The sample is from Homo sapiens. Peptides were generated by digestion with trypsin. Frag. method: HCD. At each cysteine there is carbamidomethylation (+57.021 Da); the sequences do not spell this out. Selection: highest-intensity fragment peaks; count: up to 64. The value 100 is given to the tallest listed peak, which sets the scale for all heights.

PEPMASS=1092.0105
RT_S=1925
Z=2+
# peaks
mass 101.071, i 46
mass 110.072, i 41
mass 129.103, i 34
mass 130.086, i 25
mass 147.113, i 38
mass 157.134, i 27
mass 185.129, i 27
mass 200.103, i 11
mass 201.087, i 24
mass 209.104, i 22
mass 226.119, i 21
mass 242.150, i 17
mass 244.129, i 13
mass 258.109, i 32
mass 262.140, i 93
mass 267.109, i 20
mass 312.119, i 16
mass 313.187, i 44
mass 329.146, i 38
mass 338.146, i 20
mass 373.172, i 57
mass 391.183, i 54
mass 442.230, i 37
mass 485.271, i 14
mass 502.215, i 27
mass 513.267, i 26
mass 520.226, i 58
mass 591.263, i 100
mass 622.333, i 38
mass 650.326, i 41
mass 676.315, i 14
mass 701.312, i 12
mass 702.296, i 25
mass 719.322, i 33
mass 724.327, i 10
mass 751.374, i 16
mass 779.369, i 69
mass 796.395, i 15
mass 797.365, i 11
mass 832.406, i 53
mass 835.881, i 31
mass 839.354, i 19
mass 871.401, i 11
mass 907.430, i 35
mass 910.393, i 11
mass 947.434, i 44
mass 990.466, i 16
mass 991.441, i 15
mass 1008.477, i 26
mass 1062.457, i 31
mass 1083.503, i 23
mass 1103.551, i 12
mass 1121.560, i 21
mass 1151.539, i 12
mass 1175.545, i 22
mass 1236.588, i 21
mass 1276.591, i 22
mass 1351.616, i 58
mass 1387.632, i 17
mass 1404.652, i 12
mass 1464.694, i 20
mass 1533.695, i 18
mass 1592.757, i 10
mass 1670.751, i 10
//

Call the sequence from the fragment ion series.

Since the precursor at m/z 1092.0105 has charge 2+, its neutral mass is 2182.006 Da.

Series: y; read from: C-terminus; start: water plus a proton (19.018):
y1 147.113: +128.095 = K
y2 262.140: +115.027 = D
y3 391.183: +129.043 = E
y4 520.226: +129.043 = E
y5 591.263: +71.037 = A
y6 719.322: +128.059 = Q
y7 832.406: +113.084 = L/I
y8 947.434: +115.028 = D
y9 1062.457: +115.023 = D
y10 1175.545: +113.088 = L/I
y11 1276.591: +101.046 = T
y12 1404.652: +128.061 = Q
y13 1533.695: +129.043 = perhaps E
y14 1670.751: +137.056 = H
Whole peptide (MH+) minus the last y ion: 512.26 = an unread stretch

b series, reading in from the N-terminus, initial value a proton (1.007):
b2 185.129: +184.122 = a gap that could be A + L/I
b3 313.187: +128.058 = Q
b4 442.230: +129.043 = E
b5 513.267: +71.037 = A
b6 650.326: +137.059 = H
b7 779.369: +129.043 = perhaps E
b8 907.430: +128.061 = Q
b9 1008.477: +101.047 = T
b10 1121.560: +113.083 = L/I
b11 1236.588: +115.028 = D
b12 1351.616: +115.028 = D
b13 1464.694: +113.078 = L/I
b14 1592.757: +128.063 = Q

These steps get as far as <184.122>QEAH<129.043>QTLDDLQAEEDK, leaving the gaps open. I and L are not distinguished.

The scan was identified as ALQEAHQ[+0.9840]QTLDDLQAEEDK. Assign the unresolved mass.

- AL: calculated 184.121, observed 184.122
- Q[+0.9840]: calculated 129.043, observed 129.043
Peptide mass: 2182.003 Da (calculated).

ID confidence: 0.99
Annotated peaks: 147.11 -> y1+, 262.14 -> y2+, 391.18 -> y3+, 520.23 -> y4+, 591.26 -> y5+, 719.32 -> y6+, 832.41 -> y7+, 947.43 -> y8+, 1062.46 -> y9+, 1175.55 -> y10+, 1276.59 -> y11+, 1404.65 -> y12+, 1533.70 -> y13+, 1670.75 -> y14+, 835.88 -> y14++, 871.40 -> y15++, 185.13 -> b2+, 313.19 -> b3+, 442.23 -> b4+, 513.27 -> b5+, 650.33 -> b6+, 779.37 -> b7+, 907.43 -> b8+, 1008.48 -> b9+, 1121.56 -> b10+, 1236.59 -> b11+, 1351.62 -> b12+, 676.32 -> b12++, 1464.69 -> b13+, 1592.76 -> b14+, 129.10 -> y1-H2O+, 130.09 -> y1-NH3+, 244.13 -> y2-H2O+, 373.17 -> y3-H2O+, 502.22 -> y4-H2O+, 701.31 -> y6-H2O+, 702.30 -> y6-NH3+, 1387.63 -> y12-NH3+, 990.47 -> b9-H2O+, 991.44 -> b9-NH3+, 1103.55 -> b10-H2O+, 157.13 -> a2+, 485.27 -> a5+, 622.33 -> a6+, 751.37 -> a7+, 1083.50 -> p-NH3++, 200.10 -> int(QA), 201.09 -> int(EA), 209.10 -> int(AH), 242.15 -> int(LQ), 258.11 -> int(QE), 267.11 -> int(HQ[+0.9840]), 329.15 -> int(QEA), 338.15 -> int(EAH), 101.07 -> imm Q, 110.07 -> imm H